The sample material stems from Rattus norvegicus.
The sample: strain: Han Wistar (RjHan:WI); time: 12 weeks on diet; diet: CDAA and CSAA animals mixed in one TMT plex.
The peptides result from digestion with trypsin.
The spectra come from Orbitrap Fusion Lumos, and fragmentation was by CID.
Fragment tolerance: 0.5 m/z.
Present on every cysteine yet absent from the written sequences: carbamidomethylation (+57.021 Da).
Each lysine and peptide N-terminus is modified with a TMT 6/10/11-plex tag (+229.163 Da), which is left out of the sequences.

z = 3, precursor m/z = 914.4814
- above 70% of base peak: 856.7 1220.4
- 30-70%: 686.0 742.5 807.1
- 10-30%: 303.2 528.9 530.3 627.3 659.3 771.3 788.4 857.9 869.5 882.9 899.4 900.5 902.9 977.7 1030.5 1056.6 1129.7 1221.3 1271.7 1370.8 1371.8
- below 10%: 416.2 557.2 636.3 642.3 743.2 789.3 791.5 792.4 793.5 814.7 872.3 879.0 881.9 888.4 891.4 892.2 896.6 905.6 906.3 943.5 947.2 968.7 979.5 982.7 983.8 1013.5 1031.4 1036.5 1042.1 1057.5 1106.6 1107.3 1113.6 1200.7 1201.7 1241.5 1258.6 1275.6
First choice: GGSPLACAIGSAVLEVIEEENLQR (confidence 99%)
PTMs: only the fixed ones | Theoretical neutral mass: 2740.4268 Da | Share of listed intensity explained: 72% | Bond coverage: 14 of 23 | From protein: Alanine--glyoxylate aminotransferase 2, mitochondrial (Agxt2, Q64565) | Residues: 380-403 | Taxon: Rattus norvegicus
Fragment ions: 303.2 -> y2, 416.2 -> y3, 530.3 -> y4, 659.3 -> y5, 788.4 -> y6, 1030.5 -> y8, 1129.7 -> y9, 1258.6 -> y10, 1371.8 -> y11, 943.5 -> b8, 1056.6 -> b9, 528.9 -> b9(2+), 1113.6 -> b10, 1200.7 -> b11, 1271.7 -> b12, 636.3 -> b12(2+), 1370.8 -> b13, 686.0 -> b13(2+), 742.5 -> b14(2+), 807.1 -> b15(2+), 856.7 -> b16(2+), 977.7 -> b18(2+), 1106.6 -> b20(2+), 1220.4 -> b22(2+), 642.3 -> y5-NH3, 899.4 -> y7-H2O, 1013.5 -> y8-NH3, 627.3 -> b12-H2O(2+), 968.7 -> b18-H2O(2+), 771.3 -> y13(2+) or y6-NH3, 789.3 -> y6 13C, 1031.4 -> y8 13C, 1057.5 -> b9 13C, 1201.7 -> b11 13C